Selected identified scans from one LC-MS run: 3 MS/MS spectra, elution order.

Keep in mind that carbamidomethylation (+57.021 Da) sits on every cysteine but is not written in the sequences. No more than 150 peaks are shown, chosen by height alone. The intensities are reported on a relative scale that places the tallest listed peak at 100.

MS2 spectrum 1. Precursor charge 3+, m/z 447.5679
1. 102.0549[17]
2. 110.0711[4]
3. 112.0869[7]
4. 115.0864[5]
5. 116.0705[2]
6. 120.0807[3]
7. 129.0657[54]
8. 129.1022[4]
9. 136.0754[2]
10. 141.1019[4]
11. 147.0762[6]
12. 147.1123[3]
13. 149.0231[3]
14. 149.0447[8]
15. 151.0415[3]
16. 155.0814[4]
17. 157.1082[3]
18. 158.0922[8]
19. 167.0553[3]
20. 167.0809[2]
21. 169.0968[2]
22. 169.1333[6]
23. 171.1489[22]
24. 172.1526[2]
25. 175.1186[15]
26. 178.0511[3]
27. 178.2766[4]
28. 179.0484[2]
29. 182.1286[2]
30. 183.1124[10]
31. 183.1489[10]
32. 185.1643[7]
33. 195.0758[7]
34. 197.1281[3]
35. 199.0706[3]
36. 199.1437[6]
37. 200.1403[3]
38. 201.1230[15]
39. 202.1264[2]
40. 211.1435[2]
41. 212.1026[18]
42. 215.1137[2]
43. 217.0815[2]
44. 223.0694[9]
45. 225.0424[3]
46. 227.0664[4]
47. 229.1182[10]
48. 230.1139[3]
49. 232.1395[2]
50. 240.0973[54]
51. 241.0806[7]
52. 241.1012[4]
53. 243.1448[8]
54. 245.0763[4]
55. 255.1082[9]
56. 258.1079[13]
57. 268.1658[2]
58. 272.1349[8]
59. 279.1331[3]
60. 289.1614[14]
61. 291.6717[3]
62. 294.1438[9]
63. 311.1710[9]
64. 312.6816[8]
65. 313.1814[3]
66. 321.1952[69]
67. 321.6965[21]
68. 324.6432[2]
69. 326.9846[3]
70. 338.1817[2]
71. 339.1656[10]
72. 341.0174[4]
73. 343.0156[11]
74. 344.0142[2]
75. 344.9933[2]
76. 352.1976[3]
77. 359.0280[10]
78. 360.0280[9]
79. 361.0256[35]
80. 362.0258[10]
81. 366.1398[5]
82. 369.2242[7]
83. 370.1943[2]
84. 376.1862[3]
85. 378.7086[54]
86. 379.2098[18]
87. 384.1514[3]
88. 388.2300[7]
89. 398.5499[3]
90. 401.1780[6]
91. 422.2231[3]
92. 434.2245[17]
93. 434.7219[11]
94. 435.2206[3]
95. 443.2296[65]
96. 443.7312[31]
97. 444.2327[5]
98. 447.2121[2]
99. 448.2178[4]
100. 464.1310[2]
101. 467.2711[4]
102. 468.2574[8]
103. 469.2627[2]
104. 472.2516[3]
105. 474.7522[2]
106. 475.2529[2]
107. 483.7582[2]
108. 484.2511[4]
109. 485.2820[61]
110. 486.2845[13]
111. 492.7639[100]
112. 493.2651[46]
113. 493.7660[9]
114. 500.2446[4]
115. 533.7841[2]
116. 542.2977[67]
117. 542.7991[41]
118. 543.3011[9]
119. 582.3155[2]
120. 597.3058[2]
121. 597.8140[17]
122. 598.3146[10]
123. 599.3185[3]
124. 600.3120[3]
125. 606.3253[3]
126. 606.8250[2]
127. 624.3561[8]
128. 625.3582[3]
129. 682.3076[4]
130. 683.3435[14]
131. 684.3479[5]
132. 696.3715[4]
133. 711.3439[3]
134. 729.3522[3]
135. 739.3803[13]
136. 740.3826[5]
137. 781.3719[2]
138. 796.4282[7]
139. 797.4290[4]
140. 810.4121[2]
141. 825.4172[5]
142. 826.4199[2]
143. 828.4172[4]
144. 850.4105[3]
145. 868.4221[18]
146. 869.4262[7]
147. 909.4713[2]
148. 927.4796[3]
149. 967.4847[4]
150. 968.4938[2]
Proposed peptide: EQVVEDRPVGGR
Match probability: 99%
Competing matches: none
Calculated monoisotopic mass: 1339.6844 Da
Error: -1.9 ppm
Interpreted peaks: a1 (102.0549), imm. R-NH3 (112.0869), y1-H2O (157.1082), y1-NH3 (158.0922), int PV-CO (169.1333), int VV-CO (171.1489), int VV-CO M+1 (172.1526), y1 (175.1186), int PV (197.1281), int VV (199.1437), int VE-CO (201.1230), int VE-CO M+1 (202.1264), y2-NH3 (215.1137), int ED-CO (217.0815), int ED-H2O (227.0664), int VE (229.1182), a2 (230.1139), y2 (232.1395), b2-H2O (240.0973), b2-NH3 (241.0806), b2-H2O M+1 (241.1012), y5++ (243.1448), int ED (245.0763), b2 (258.1079), y3-NH3 (272.1349), y3 (289.1614), int PVGG (311.1710), y6-NH3++ (312.6816), y6-NH3++ M+1 (313.1814), y6++ (321.1952), y6++ M+1 (321.6965), b3-H2O (339.1656), y7-NH3++ (370.1943), y7++ (378.7086), y7++ M+1 (379.2098), y4 (388.2300), int EDR (401.1780), y8-H2O++ (434.2245), y8-H2O++ M+1 (434.7219), y8-H2O++ M+2 (435.2206), y8++ (443.2296), y8++ M+1 (443.7312), y8++ M+2 (444.2327), y5-NH3 (468.2574), y5-NH3 M+1 (469.2627), y9-H2O++ (483.7582), y9-NH3++ (484.2511), y5 (485.2820), y5 M+1 (486.2845), y9++ (492.7639), y9++ M+1 (493.2651), y9++ M+2 (493.7660), int VEDR (500.2446), y10-NH3++ (533.7841), y10++ (542.2977), y10++ M+1 (542.7991), y10++ M+2 (543.3011), y11-NH3++ (597.8140), y11-NH3++ M+1 (598.3146), y11++ (606.3253), y11++ M+1 (606.8250), y6-NH3 (624.3561), y6-NH3 M+1 (625.3582), b6-H2O (682.3076), y7-NH3 (739.3803), y7-NH3 M+1 (740.3826), y8-NH3 (868.4221), y8-NH3 M+1 (869.4262), y9-NH3 (967.4847), y9-NH3 M+1 (968.4938)

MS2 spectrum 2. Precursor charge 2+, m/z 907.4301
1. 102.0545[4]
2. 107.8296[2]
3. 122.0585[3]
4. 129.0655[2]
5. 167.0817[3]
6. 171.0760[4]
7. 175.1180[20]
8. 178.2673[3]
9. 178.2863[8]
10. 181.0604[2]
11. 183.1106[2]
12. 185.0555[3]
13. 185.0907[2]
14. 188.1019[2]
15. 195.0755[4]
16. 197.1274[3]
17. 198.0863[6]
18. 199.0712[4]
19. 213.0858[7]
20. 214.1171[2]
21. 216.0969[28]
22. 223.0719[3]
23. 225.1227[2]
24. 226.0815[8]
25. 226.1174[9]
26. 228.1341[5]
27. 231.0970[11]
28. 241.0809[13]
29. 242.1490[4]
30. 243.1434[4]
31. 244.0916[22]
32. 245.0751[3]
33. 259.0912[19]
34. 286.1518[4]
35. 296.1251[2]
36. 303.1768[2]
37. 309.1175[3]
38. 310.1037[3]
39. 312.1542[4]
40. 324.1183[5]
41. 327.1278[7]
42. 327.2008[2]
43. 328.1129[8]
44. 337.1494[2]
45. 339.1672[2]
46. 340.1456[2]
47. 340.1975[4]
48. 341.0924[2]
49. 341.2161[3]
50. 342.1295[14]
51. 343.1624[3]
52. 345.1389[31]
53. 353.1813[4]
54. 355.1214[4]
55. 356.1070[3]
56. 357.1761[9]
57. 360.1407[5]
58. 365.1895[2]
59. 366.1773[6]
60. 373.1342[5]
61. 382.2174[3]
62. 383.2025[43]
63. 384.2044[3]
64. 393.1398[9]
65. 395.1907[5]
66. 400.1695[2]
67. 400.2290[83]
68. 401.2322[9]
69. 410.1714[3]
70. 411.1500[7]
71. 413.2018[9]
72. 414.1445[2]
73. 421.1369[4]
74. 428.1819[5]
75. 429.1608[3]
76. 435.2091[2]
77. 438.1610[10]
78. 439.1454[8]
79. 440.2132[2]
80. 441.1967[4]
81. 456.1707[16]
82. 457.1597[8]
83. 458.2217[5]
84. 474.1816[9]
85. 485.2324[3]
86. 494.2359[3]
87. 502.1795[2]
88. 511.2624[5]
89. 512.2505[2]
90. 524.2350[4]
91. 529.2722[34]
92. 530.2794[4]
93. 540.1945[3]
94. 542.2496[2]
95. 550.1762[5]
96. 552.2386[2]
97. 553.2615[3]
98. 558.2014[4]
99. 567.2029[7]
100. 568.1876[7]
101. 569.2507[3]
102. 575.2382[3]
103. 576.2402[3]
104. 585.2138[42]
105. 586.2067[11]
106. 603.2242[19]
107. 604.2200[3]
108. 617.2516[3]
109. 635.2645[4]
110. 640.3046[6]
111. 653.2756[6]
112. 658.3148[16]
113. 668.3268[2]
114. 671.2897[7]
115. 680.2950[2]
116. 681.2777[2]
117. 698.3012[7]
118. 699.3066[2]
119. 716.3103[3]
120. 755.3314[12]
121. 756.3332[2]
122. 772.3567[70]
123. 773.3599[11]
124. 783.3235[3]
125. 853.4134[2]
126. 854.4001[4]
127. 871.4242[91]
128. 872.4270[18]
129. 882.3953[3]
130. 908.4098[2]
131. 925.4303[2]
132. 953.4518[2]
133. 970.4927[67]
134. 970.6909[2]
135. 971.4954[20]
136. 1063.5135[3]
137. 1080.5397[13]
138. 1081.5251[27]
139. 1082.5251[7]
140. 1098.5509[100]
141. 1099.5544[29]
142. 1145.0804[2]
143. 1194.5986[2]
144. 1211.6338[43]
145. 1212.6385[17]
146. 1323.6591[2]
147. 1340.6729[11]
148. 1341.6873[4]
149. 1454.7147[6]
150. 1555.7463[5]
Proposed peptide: EETNEIQVVNEEPQR
Match probability: 99%
Competing matches: none
Calculated monoisotopic mass: 1812.8490 Da
Error: -1.8 ppm
Interpreted peaks: a1 (102.0545), y1 (175.1180), int TN-CO (188.1019), int TN-H2O (198.0863), int VN (214.1171), int TN (216.0969), int NE-H2O (226.0815), int PQ (226.1174), int QV (228.1341), a2 (231.0970), b2-H2O (241.0809), int IQ (242.1490), int NE (244.0916), b2 (259.0912), y2-NH3 (286.1518), y2 (303.1768), int ETN-H2O (327.1278), int QVV (327.2008), int NEI-H2O (339.1672), int IQV (341.2161), b3-H2O (342.1295), int VNE (343.1624), int ETN (345.1389), int NEE-H2O (355.1214), int NEI (357.1761), b3 (360.1407), int NEE (373.1342), y3-H2O (382.2174), y3-NH3 (383.2025), y3-NH3 M+1 (384.2044), y3 (400.2290), y3 M+1 (401.2322), b4-H2O (456.1707), b4-NH3 (457.1597), int TNEI (458.2217), b4 (474.1816), int NEIQ (485.2324), y4-H2O (511.2624), y4-NH3 (512.2505), y4 (529.2722), y4 M+1 (530.2794), b5-H2O (585.2138), b5 (603.2242), y5-H2O (640.3046), y5 (658.3148), b6-H2O (698.3012), b6-H2O M+1 (699.3066), b6 (716.3103), y6-NH3 (755.3314), y6-NH3 M+1 (756.3332), y6 (772.3567), y6 M+1 (773.3599), y7-H2O (853.4134), y7-NH3 (854.4001), y7 (871.4242), y7 M+1 (872.4270), b8-H2O (925.4303), y8 (970.4927), y8 M+1 (971.4954), y9-H2O (1080.5397), y9-NH3 (1081.5251), y9-NH3 M+1 (1082.5251), y9 (1098.5509), y9 M+1 (1099.5544), y10-NH3 (1194.5986), y10 (1211.6338), y10 M+1 (1212.6385), y11-NH3 (1323.6591), y11 (1340.6729), y11 M+1 (1341.6873), y12 (1454.7147)

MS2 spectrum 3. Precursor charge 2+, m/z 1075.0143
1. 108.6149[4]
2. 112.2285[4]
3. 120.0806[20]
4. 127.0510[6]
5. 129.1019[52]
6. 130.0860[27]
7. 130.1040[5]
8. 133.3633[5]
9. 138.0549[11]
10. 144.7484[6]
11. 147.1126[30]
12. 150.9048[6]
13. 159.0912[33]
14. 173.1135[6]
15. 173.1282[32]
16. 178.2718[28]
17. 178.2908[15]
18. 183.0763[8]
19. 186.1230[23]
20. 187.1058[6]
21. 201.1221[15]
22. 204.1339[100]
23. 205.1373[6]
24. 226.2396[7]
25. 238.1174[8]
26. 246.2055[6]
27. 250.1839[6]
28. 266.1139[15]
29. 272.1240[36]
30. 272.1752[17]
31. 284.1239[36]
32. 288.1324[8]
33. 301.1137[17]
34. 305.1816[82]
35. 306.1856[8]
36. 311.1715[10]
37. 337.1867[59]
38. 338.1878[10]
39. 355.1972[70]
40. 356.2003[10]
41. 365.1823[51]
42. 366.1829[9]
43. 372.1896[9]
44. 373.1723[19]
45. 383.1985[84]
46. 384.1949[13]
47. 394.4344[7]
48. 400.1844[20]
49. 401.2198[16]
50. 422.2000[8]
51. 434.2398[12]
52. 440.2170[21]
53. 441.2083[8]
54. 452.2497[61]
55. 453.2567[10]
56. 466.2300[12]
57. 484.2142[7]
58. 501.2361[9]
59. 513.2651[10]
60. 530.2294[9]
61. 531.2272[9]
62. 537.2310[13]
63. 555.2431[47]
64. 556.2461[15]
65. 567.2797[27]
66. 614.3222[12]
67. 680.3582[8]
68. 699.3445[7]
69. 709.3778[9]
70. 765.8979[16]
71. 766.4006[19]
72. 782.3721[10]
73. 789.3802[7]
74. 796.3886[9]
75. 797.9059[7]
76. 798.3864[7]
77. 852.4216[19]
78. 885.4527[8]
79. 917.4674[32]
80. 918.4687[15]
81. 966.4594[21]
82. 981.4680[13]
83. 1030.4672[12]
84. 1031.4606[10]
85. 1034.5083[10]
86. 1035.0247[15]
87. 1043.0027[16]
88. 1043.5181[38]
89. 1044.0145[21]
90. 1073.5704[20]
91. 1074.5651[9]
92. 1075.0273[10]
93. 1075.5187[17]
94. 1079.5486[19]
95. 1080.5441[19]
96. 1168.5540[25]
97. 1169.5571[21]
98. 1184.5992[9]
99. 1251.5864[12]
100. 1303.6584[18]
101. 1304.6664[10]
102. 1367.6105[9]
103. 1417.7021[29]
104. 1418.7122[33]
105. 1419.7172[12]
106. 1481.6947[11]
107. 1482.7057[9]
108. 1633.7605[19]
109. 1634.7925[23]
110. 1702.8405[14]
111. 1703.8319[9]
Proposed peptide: [-17.0265]-QATVGDINTERPGM[+15.9949]LDFTGK
Match probability: 98%
Competing matches: none
Calculated monoisotopic mass: 2148.0157 Da
Error: -0.8 ppm
Interpreted peaks: imm. F (120.0806), y1-H2O (129.1019), y1-NH3 (130.0860), y1-H2O M+1 (130.1040), y1 (147.1126), int TV-CO (173.1282), b2 (183.0763), y2-H2O (186.1230), y2-NH3 (187.1058), int TV (201.1221), y2 (204.1339), y2 M+1 (205.1373), b3-H2O (266.1139), int VGD (272.1240), b3 (284.1239), y3 (305.1816), y3 M+1 (306.1856), a4 (355.1972), a4 M+1 (356.2003), b4-H2O (365.1823), b4-H2O M+1 (366.1829), int TVGD (373.1723), b4 (383.1985), int GDIN (400.1844), b5-H2O (422.2000), y4-H2O (434.2398), b5 (440.2170), y4 (452.2497), y4 M+1 (453.2567), int PGM[+15.9949]LD (530.2294), b6-H2O (537.2310), b6 (555.2431), b6 M+1 (556.2461), y5 (567.2797), y6 (680.3582), y14-CH4SO++ (765.8979), y14-CH4SO++ M+1 (766.4006), b8 (782.3721), y14-NH3++ (789.3802), y14++ (797.9059), y9-CH4SO (917.4674), y9-CH4SO M+1 (918.4687), y9 (981.4680), y10-CH4SO (1073.5704), y10-CH4SO M+1 (1074.5651), b11 (1168.5540), b11 M+1 (1169.5571), y12-CH4SO (1303.6584), y12-CH4SO M+1 (1304.6664), y13-CH4SO (1417.7021), y13-CH4SO M+1 (1418.7122), y13-CH4SO M+2 (1419.7172), y13 (1481.6947), y13 M+1 (1482.7057), y16-CH4SO (1702.8405), y16-CH4SO M+1 (1703.8319)

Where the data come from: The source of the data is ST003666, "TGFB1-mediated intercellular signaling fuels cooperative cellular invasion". Sample species: Homo sapiens. Sample details: material: conditioned medium; strain: follower subpopulation. The digestion used trypsin. For these measurements the instrument was Thermo Orbitrap Fusion Lumos Tribrid and fragmentation was done by HCD.